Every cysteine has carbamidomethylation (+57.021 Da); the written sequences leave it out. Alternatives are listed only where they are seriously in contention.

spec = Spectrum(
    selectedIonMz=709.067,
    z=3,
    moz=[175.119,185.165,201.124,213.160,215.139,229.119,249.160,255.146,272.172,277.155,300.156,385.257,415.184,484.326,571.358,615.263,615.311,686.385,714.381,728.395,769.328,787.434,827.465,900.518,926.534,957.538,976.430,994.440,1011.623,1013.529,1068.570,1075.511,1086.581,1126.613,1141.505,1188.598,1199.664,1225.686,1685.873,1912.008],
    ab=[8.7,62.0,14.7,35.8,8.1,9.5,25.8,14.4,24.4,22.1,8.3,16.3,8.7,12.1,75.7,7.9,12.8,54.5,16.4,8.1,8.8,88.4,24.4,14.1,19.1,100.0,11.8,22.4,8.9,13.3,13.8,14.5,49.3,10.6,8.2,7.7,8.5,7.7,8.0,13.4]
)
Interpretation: VIVKKGDGEIEGLTDSVLPR (99%)
Mods: none | Formula: C93H161N25O31 | Share of listed intensity explained: 71% | Bonds covered: 13 of 19 | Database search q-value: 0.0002 | Protein: Small ribosomal subunit protein eS6 (rps-6, Q9NEN6) | Species: Caenorhabditis elegans | Precursor neutral mass: 2124.179 Da | Termini: one end was not made by the enzyme | Residues the ladder does not order: V1-I2, V3-K4, K5-E9
Fragment ions: 175.119 [y1] | 185.165 [a2] | 213.160 [b2] | 215.139 [internal LT] | 255.146 [y2-NH3] | 272.172 [y2] | 300.156 [internal GEI] | 385.257 [y3] | 415.184 [internal DGEI] | 484.326 [y4] | 571.358 [y5] | 686.385 [y6] | 787.434 [y7] | 900.518 [y8] | 926.534 [b9] | 957.538 [y9] | 1068.570 [y10-H2O] | 1086.581 [y10] | 1199.664 [y11] | 1225.686 [b12] | 1685.873 [y16]

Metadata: Sample: Caenorhabditis elegans. Experimental condition: strain: syp-4::ha(ie29); gfp::cosa-1(meIs8); genotype: HA-tagged SYP-4, GFP-tagged COSA-1; material: meiotic nuclei from germline; time: young adult (48 hours after L1); medium: peptone-enriched nematode growth medium with E. coli OP50; treatment: bait: anti-HA antibody (SYP-4::HA); extract: anti-HA immunoprecipitation, in-gel digestion. enzyme=chymotrypsin.